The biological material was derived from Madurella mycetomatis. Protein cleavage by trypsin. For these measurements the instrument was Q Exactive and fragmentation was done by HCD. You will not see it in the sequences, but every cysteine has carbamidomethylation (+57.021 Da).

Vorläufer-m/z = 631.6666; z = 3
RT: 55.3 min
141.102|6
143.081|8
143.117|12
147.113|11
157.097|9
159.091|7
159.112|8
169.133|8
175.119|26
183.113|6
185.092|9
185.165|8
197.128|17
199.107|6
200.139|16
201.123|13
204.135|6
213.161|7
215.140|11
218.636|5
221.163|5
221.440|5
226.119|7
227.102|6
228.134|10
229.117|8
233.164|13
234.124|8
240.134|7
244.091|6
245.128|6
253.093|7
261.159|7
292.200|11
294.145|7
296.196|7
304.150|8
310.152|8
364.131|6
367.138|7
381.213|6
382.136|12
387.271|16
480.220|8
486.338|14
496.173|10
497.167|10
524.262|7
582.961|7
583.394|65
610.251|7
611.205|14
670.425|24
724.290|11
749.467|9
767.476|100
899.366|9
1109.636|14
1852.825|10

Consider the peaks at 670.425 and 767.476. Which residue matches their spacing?
Taking the difference yields 97.051, in agreement with proline (P), residue mass 97.053.

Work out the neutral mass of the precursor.
With 1.00728 as the proton mass, (m/z − 1.00728) × 3 = 1891.978 Da.

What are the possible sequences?
AAFIDEHDNLPSPVVLR [0.99]

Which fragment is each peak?
175.119 -> y1; 387.271 -> y3; 486.338 -> y4; 583.394 -> y5; 292.200 -> y5++; 670.425 -> y6; 767.476 -> y7; 1109.636 -> y10; 143.081 -> b2; 749.467 -> y7-H2O; 157.097 -> int(PS-CO); 169.133 -> int(PV-CO); 185.092 -> int(PS); 185.165 -> int(VL-CO); 197.128 -> int(PV); 200.139 -> int(NL-CO); 201.123 -> int(ID-CO); 213.161 -> int(VL); 228.134 -> int(NL); 229.117 -> int(ID); 233.164 -> int(FI-CO); 253.093 -> int(HD); 261.159 -> int(FI); 296.196 -> int(PVV); 367.138 -> int(HDN); 381.213 -> int(PSPV); 382.136 -> int(DEH); 480.220 -> int(HDNL); 497.167 -> int(DEHD)